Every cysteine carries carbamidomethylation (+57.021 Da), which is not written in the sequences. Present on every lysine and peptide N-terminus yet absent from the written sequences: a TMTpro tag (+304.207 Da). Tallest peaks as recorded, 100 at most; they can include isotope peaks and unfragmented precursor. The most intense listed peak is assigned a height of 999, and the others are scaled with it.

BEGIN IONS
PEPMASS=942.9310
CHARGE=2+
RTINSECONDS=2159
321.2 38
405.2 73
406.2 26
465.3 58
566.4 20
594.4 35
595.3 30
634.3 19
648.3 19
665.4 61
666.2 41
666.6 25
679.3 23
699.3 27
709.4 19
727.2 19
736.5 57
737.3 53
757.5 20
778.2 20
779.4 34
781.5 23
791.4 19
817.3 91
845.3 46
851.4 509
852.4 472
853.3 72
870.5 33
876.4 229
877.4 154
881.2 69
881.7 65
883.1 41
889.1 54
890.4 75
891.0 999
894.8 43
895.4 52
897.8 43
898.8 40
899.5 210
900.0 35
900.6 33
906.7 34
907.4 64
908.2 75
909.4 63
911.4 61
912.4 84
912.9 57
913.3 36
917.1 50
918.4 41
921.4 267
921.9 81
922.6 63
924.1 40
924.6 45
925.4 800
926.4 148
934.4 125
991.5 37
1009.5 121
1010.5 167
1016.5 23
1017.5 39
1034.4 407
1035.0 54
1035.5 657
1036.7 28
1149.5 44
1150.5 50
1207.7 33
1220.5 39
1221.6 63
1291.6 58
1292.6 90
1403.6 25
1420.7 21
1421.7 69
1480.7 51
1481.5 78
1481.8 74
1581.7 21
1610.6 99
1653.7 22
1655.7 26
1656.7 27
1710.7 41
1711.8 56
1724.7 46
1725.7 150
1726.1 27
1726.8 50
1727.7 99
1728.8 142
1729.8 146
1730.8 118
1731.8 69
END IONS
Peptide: CEAADGTPTTGDETR
Chance of being right: 0.99
PTMs: only the fixed ones; Elemental formula: C68[13C]7H122N20[15N]2O32S; Calculated mass: 1883.8492 Da; Matched intensity: 24%; Protein match: Nudix hydrolase family protein (KY5_4215c, A0A291QCP4); Measured neutral mass: 1883.847 Da
Matched peaks:
| m/z | ion |
|---|---|
| 405.2 | y3 |
| 406.2 | y3 M+1 |
| 465.3 | b1 |
| 566.4 | a2 |
| 594.4 | b2 |
| 665.4 | b3 |
| 736.5 | b4 |
| 779.4 | y7 |
| 851.4 | b5 |
| 876.4 | y8 |
| 877.4 | y8 M+1 |
| 890.4 | b6-H2O |
| 991.5 | b7-H2O |
| 1009.5 | b7 |
| 1016.5 | y10-H2O |
| 1017.5 | y10-NH3 |
| 1034.4 | y10 |
| 1149.5 | y11 |
| 1207.7 | b9 |
| 1220.5 | y12 |
| 1291.6 | y13 |
| 1403.6 | y14-NH3 |
| 1420.7 | y14 |
| 1480.7 | b12 |
| 1581.7 | a13 |
| 1710.7 | b14 |

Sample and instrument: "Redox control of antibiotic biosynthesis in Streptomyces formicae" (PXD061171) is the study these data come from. Sample origin: Streptomyces formicae. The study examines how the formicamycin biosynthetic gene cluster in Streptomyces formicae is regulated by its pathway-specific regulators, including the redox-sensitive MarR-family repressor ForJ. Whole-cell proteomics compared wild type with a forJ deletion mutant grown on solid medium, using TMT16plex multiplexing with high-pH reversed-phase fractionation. Proteins were digested with trypsin. Fragmentation: CID; instrument: Orbitrap Eclipse. Expect fragment mass errors of up to 0.5 m/z.